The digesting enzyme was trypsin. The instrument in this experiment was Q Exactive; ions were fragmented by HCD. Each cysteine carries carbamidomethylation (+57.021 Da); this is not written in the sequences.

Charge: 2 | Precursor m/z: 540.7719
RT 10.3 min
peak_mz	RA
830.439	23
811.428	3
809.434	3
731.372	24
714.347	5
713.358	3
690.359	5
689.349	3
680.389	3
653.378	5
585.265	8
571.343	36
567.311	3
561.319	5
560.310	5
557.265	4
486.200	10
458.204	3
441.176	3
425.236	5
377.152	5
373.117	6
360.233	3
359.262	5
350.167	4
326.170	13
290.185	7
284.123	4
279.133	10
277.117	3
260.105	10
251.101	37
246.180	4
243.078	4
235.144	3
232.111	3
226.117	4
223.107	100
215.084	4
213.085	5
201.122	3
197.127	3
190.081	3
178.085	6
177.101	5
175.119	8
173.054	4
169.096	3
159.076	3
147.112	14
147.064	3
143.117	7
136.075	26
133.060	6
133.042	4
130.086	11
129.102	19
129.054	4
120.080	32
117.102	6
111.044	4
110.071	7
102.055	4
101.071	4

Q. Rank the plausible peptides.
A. SYVCPDIVK
Match confidence: very high, 99%

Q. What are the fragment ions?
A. y_1 at 147.112 | y_2 at 246.180 | y_3 at 359.262 | y_5 at 571.343 | y_6 at 731.372 | y_7 at 830.439 | b_2 at 251.101 | b_3 at 350.167 | y_1-18 at 129.102 | y_1-17 at 130.086 | y_6-18 at 713.358 | y_6-17 at 714.347 | a_2 at 223.107 | internal PD at 213.085 | internal VC-28 at 232.111 | internal VC at 260.105 | internal PDI at 326.170 | internal CPD at 373.117 | internal PDIV at 425.236 | internal CPDI at 486.200 | imm(C(cam)) at 133.042 | imm(Y) at 136.075

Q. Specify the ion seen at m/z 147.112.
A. Ion y_1 is the peak at m/z 147.112: the last residue (K), charge 1+.

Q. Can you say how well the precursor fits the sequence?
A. m/z (calc) = 540.7733; error = -2.7 ppm.